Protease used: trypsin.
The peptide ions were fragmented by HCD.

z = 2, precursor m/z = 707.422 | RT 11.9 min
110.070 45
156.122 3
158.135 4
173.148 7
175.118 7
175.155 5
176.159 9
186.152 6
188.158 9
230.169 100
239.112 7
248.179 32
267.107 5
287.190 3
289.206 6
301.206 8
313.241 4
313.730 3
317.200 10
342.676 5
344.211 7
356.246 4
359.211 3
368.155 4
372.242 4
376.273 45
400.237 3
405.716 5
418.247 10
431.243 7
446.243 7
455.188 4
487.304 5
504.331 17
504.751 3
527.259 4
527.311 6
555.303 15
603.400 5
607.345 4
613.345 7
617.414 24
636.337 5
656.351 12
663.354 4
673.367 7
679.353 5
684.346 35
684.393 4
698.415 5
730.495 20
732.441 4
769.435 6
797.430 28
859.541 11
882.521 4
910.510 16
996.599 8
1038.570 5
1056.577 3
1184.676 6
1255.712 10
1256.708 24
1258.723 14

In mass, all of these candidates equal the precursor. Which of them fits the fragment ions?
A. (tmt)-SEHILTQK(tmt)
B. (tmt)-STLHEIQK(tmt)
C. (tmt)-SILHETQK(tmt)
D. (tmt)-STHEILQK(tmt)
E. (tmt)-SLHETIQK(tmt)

Option D, (tmt)-STHEILQK(tmt). Match counts for b and y ions: 6 for A, 9 for B, 5 for C, 14 for D and 7 for E.

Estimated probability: 99%
Fragment annotation:
376.27: y1
504.33: y2
617.41: y3
730.50: y4
859.54: y5
996.60: y6
317.20: b1
418.25: b2
555.30: b3
684.35: b4
342.68: b4²⁺
797.43: b5
910.51: b6
1038.57: b7
487.30: y2-NH3
400.24: b2-H2O
289.21: a1
527.31: a3
656.35: a4
769.44: a5
882.52: a6
698.42: parent-H2O²⁺
239.11: internal-TH
267.11: internal-HE
368.16: internal-THE
110.07: imm. H
230.17: intact tag